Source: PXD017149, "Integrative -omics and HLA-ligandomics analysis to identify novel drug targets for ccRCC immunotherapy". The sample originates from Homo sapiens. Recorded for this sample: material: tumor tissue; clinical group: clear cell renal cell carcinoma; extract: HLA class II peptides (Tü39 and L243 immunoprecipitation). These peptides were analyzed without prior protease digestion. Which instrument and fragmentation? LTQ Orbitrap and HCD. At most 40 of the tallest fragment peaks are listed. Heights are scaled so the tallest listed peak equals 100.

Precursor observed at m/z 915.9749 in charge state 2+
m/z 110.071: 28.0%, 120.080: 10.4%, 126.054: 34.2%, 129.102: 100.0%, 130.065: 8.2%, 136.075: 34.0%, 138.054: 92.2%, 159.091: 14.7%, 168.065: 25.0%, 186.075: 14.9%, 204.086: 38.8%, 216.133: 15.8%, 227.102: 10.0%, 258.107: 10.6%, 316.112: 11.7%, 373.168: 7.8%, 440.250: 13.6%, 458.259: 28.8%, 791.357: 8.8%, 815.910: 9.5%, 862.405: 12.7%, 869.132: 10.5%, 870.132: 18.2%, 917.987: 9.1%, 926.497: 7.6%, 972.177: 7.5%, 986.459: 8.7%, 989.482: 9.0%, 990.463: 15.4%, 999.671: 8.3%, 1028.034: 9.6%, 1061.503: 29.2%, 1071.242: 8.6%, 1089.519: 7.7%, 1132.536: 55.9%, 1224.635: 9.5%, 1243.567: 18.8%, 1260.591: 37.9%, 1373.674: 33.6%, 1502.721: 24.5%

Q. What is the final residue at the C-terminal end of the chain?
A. Glutamate, symbol E.

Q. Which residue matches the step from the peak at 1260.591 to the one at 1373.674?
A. The peaks are 113.083 apart, matching leucine or isoleucine (L/I) with residue mass 113.084.

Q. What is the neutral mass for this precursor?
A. With 1.00728 as the proton mass, (m/z − 1.00728) × 2 = 1829.935 Da.

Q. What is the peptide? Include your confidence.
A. LSKELQAAQARLGADME (0.99)

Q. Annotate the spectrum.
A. 1132.536 = y11, 1260.591 = y12, 1373.674 = y13, 1061.503 = y10, 458.259 = b4, 1502.721 = y14, 1243.567 = y12-NH3, 990.463 = y9, 440.250 = b4-H2O, 862.405 = y8, 815.910 = y15++

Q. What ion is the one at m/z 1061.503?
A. The ion y10 gives the peak at m/z 1061.503; it corresponds to the last 10 residues (AQARLGADME), charge 1+.